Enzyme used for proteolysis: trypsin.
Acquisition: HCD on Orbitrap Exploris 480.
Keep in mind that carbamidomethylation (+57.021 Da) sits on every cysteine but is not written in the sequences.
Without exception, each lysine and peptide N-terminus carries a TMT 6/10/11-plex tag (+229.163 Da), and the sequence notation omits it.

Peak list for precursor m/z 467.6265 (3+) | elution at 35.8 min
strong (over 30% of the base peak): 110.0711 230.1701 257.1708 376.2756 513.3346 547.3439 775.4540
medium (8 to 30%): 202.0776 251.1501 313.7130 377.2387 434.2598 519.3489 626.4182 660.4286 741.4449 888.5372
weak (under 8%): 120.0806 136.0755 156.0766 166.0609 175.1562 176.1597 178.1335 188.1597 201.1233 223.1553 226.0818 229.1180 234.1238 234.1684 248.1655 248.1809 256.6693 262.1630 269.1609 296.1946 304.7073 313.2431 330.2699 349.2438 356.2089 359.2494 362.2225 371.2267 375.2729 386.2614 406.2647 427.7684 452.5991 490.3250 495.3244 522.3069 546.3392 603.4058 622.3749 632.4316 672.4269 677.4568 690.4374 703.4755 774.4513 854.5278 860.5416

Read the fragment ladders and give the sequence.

Precursor record: m/z 467.6265 | charge 3+ | neutral mass 1399.858 Da.

We read the y series from the C-terminus, starting from water plus a proton (19.018):
y1 376.2756: +357.2578 = K(+229.16)
y2 513.3346: +137.0590 = H
y3 626.4182: +113.0836 = L/I
y4 741.4449: +115.0267 = D
y5 854.5278: +113.0829 = L/I
Spacing between the final y ion and MH+: 546.34 = a gap (residues unknown)

b ladder from the N-terminus, baseline proton = 1.007:
b1 377.2387: +376.2314 = F with the terminal +229.16
b2 434.2598: +57.0211 = G
b3 547.3439: +113.0841 = L/I
b4 660.4286: +113.0847 = L/I
b5 775.4540: +115.0254 = D
b6 888.5372: +113.0832 = L/I
From the last b ion up to MH+ less water: 494.32 = possibly H + K(+229.16)

Assigned peptide FGIIDLHK, theoretical mass 1399.859 Da. Caveat: nothing in these steps tells L from I.

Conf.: firm, 99%
Interpreted peaks:
775.45 b5
257.17 y2++
376.28 y1
110.07 immonium H
547.34 b3
513.33 y2
230.17 tag ion
434.26 b2
519.35 a3
313.71 y3++
660.43 b4
377.24 b1
741.44 y4
888.54 b6
626.42 y3
251.15 LH internal
229.12 ID internal
223.16 LH-CO internal
349.24 a1
120.08 immonium F
371.23 y4++
860.54 a6
201.12 ID-CO internal
854.53 y5
495.32 y2-H2O
359.25 y1-NH3
427.77 y5++
406.26 a2
362.22 y4-H2O++
632.43 a4